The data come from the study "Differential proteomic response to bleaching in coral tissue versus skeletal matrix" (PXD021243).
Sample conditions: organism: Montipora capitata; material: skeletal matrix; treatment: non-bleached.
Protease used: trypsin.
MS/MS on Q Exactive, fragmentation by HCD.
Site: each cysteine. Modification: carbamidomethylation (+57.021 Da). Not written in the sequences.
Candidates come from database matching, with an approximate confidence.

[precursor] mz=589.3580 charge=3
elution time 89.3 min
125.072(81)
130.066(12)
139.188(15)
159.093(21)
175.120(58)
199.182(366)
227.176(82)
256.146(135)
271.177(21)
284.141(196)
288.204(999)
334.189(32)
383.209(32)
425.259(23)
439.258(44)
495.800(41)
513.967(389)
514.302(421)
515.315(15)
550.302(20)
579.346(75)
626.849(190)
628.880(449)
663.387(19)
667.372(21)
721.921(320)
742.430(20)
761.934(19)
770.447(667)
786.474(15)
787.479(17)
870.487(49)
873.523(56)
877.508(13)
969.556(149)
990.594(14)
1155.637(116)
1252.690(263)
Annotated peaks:
- 159.093: immonium W
- 175.120: y(1)
- 199.182: a(2)
- 227.176: b(2)
- 256.146: int. PW-CO
- 271.177: y(2)-NH3
- 284.141: int. PW
- 288.204: y(2)
- 383.209: int. PWV
- 495.800: b(8)++
- 513.967: y(12)+++
- 514.302: y(12)+++ isotope
- 515.315: y(8)++
- 550.302: y(4)
- 579.346: y(9)++
- 628.880: y(10)++
- 663.387: y(5)
- 667.372: int. PWVQR
- 721.921: y(11)++
- 761.934: y(12)-NH3++
- 770.447: y(12)++
- 873.523: y(7)
- 990.594: b(8)
Sequences that fit:
1) LIPWVQRPIIFDIR, 99%
Modified residues: none
Molecular formula: C86H136N22O18
Mass error: +6.7 ppm
Bond coverage: 11 of 13
Order not fixed by the main ion series: F11-D12